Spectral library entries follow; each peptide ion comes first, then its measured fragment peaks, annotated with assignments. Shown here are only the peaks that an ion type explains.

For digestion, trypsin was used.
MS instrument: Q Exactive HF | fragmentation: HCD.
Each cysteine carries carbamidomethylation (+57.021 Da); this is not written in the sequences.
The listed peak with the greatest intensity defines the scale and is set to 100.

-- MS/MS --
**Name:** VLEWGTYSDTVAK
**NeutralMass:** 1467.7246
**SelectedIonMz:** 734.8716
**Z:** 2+
mz	Rel. Int.	ion
129.103	23	y1-H2O
130.086	8	y1-NH3
136.076	16	imm Y
141.066	5	int(GT-H2O)
143.118	20	int(VA-CO)
147.114	23	y1
159.076	10	int(GT)
159.092	33	imm W
171.113	6	int(VA)
185.165	100	a2
200.141	8	y2-H2O
201.125	6	y2-NH3
213.160	68	b2
215.139	9	int(LE-CO)
218.150	12	y2
243.135	9	int(LE)
317.218	6	y3
342.203	22	b3
418.266	12	y4
533.291	7	y5
555.757	5	y10-NH3^2
620.327	25	y6
783.391	25	y7
884.439	17	y8
923.442	7	y9-H2O
941.458	66	y9
1109.536	7	y10-H2O
1110.511	7	y10-NH3
1127.536	47	y10
1238.574	10	y11-H2O
1256.583	32	y11
ID confidence: very high

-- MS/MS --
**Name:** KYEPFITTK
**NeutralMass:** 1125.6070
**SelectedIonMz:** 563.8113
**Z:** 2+
mz	Rel. Int.	ion
120.081	21	imm F
129.103	100	y1-H2O
130.087	19	y1-NH3
136.076	27	imm Y
147.114	47	y1
230.152	7	y2-H2O
248.161	23	y2
274.157	7	b2-H2O
275.140	6	b2-NH3
292.166	8	b2
349.210	26	y3
358.211	11	int(PFI)
403.197	10	b3-H2O
404.189	5	b3-NH3
421.208	11	b3
459.262	6	int(PFIT)
462.297	14	y4
555.293	10	precursor-NH3^2
609.359	6	y5
665.327	11	b5
688.397	6	y6-H2O
706.413	60	y6
817.441	19	y7-H2O
835.459	24	y7
980.509	5	b8
998.517	35	y8
ID confidence: very high